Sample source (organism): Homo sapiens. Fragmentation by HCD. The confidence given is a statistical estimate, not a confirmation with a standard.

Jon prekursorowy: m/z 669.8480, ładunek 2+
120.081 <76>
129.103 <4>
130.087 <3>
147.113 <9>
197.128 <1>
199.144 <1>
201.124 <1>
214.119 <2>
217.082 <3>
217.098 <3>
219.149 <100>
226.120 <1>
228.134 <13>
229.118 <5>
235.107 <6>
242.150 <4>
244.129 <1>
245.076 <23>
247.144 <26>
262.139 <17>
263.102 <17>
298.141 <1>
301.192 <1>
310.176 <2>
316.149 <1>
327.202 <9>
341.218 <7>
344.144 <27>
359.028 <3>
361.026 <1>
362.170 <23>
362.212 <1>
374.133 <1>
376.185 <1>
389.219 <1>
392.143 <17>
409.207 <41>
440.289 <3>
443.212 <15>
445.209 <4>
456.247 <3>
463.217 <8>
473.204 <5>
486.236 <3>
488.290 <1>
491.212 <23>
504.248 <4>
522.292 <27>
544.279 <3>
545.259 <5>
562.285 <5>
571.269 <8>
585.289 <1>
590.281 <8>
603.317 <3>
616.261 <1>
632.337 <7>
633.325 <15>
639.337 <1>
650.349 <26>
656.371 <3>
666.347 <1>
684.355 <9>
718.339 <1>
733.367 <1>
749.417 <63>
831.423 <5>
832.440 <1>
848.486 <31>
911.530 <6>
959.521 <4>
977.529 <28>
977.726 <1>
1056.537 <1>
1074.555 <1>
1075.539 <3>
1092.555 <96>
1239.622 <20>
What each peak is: {"immonium F": 120.081, "y(1)-H2O": 129.103, "y(1)-NH3": 130.087, "y(1)": 147.113, "internal VV": 199.144, "internal EV-CO": 201.124, "internal DE-CO": 217.082, "a(2)": 219.149, "internal VQ": 228.134, "internal EV": 229.118, "internal FD-CO": 235.107, "internal QI": 242.150, "y(2)-H2O": 244.129, "internal DE": 245.076, "b(2)": 247.144, "y(2)": 262.139, "internal FD": 263.102, "internal VVQ": 327.202, "internal VQI": 341.218, "internal DEV": 344.144, "b(3)": 362.170, "internal FDE-H2O": 374.133, "internal IFD": 376.185, "internal QIF": 389.219, "internal FDE": 392.143, "y(3)": 409.207, "internal VVQI": 440.289, "internal DEVV": 443.212, "internal EVVQ": 456.247, "a(4)": 463.217, "b(4)-H2O": 473.204, "b(4)": 491.212, "internal QIFD": 504.248, "y(4)": 522.292, "a(5)": 562.285, "b(5)": 590.281, "y(5)-H2O": 632.337, "y(5)-NH3": 633.325, "y(5)": 650.349, "y(6)": 749.417, "y(7)": 848.486, "y(8)-H2O": 959.521, "y(8)": 977.529, "y(9)-H2O": 1074.555, "y(9)": 1092.555, "y(10)": 1239.622}
Interpretation: VFDEVVQIFDK
Conf.: 99%
Modified residues: none | Molecular formula: C63H95N13O19 | Calculated mass: 1337.6867 Da | Share of listed intensity explained: 91% | Bond coverage: 10 of 10 | Protein's organism: Homo sapiens